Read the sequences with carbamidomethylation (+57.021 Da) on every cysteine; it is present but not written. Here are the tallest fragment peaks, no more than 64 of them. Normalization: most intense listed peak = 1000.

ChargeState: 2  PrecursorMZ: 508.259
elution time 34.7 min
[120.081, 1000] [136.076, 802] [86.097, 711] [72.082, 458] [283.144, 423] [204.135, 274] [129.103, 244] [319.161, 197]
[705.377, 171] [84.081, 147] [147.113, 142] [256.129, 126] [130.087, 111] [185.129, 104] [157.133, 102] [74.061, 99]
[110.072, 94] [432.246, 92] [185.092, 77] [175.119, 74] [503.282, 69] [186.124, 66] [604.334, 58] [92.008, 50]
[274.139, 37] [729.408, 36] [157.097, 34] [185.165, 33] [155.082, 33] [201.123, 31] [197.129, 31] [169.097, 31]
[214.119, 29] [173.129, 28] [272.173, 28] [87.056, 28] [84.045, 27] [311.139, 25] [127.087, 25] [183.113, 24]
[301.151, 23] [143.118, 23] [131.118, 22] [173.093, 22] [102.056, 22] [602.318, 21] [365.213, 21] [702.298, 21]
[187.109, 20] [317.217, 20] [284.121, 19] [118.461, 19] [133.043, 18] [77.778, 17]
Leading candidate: FYTTAIDGK (99%)
Modified residues: none | Theoretical neutral mass: 1014.5022 Da | Matched intensity: 79% | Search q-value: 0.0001 | Measured neutral mass: 1014.503 Da | Residues whose order the peaks leave open: F1-Y2
Fragment matches:
| m/z | ion |
|---|---|
| 74.061 | Imm-T |
| 84.081 | Imm-K-NH3 |
| 86.097 | Imm-L/I |
| 120.081 | Imm-F |
| 129.103 | y1-H2O+ |
| 130.087 | y1-NH3+ |
| 136.076 | Imm-Y |
| 147.113 | y1+ |
| 155.082 | int(TA-H2O) |
| 157.133 | int(AI-CO) |
| 173.093 | int(TA) |
| 185.129 | int(AI) |
| 186.124 | y2-H2O+ |
| 187.109 | y2-NH3+ |
| 204.135 | y2+ |
| 256.129 | int(TTA-H2O) |
| 274.139 | int(TTA) |
| 283.144 | a2+ |
| 301.151 | y3-H2O+ |
| 311.139 | b2+ |
| 319.161 | y3+ |
| 432.246 | y4+ |
| 503.282 | y5+ |
| 604.334 | y6+ |
| 705.377 | y7+ |

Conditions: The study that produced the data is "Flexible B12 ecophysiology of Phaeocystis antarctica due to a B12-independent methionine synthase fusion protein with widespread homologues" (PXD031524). The origin of the sample is Phaeocystis antarctica. Digestion enzyme: trypsin. The data come from Q Exactive.